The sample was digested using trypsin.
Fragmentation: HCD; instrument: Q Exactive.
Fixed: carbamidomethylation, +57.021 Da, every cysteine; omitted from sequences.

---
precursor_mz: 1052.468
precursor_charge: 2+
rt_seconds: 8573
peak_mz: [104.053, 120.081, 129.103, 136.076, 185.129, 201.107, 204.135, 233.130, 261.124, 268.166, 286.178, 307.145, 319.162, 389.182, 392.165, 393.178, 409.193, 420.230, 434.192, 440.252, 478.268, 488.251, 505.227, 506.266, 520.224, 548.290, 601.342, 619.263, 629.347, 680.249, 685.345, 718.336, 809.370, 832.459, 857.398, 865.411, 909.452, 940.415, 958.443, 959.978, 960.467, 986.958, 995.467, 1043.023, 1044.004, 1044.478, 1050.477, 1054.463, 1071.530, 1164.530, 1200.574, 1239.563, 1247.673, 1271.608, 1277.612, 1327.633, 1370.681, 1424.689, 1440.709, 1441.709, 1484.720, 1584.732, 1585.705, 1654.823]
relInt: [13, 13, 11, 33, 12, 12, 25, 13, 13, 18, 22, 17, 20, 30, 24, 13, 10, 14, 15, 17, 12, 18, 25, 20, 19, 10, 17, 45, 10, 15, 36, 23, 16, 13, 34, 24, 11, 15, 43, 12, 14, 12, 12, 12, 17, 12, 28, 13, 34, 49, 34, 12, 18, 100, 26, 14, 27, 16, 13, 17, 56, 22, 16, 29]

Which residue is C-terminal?
Lysine (K).

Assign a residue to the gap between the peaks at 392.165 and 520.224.
The step is 128.059; glutamine (Q) has residue mass 128.059 and matches it.

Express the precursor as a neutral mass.
Multiplying (m/z − 1.00728) by 2 gives a neutral mass of 2102.921 Da.

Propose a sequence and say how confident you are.
  MPYQCFINGQFVNADDGK (prob. 0.99)

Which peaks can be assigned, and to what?
204.135  y2
319.162  y3
434.192  y4
505.227  y5
619.263  y6
718.336  y7
865.411  y8
1050.477  y10
1164.530  y11
1277.612  y12
1424.689  y13
1584.732  y14
986.958  y17++
392.165  b3
520.224  b4
680.249  b5
940.415  b7
1054.463  b8
129.103  y1-H2O
201.107  a2
389.182  int. PYQ
809.370  int. PYQCFI
104.053  Imm-M
120.081  Imm-F
136.076  Imm-Y